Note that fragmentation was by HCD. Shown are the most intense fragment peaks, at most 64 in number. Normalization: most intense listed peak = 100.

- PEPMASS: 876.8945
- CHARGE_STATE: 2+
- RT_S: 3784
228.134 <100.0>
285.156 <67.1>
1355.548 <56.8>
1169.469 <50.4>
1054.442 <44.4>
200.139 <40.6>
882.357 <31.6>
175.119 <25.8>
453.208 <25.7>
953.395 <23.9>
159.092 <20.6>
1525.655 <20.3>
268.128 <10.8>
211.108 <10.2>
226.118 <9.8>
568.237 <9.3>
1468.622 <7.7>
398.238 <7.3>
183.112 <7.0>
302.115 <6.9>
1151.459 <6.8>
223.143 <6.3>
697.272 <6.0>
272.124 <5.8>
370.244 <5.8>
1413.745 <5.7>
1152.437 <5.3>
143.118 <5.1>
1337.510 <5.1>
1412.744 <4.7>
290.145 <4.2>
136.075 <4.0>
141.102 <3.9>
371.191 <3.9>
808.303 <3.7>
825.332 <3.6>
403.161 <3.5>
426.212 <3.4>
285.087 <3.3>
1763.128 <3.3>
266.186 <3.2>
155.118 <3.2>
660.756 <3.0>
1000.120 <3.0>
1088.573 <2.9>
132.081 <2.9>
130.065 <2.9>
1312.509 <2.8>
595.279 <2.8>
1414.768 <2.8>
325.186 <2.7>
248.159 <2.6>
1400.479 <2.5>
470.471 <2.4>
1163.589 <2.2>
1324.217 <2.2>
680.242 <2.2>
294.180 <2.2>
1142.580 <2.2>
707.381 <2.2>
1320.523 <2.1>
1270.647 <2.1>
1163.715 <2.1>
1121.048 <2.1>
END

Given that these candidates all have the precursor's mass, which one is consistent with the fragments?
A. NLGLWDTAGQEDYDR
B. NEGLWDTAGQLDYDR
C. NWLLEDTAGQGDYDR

Answer: A (NLGLWDTAGQEDYDR). The b and y ion matches total 16 for A, 4 for B and 4 for C.

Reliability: high
Ion assignments: 136.08 imm Y; 159.09 imm W; 175.12 y1; 200.14 a2; 211.11 b2-NH3; 228.13 b2; 268.13 b3-NH3; 285.16 b3; 290.15 y2; 302.12 internal WD; 370.24 a4; 398.24 b4; 403.16 internal WDT; 453.21 y3; 568.24 y4; 697.27 y5; 808.30 y6-NH3; 825.33 y6; 882.36 y7; 953.40 y8; 1054.44 y9; 1151.46 y10-H2O; 1152.44 y10-NH3; 1169.47 y10; 1355.55 y11; 1468.62 y12; 1525.66 y13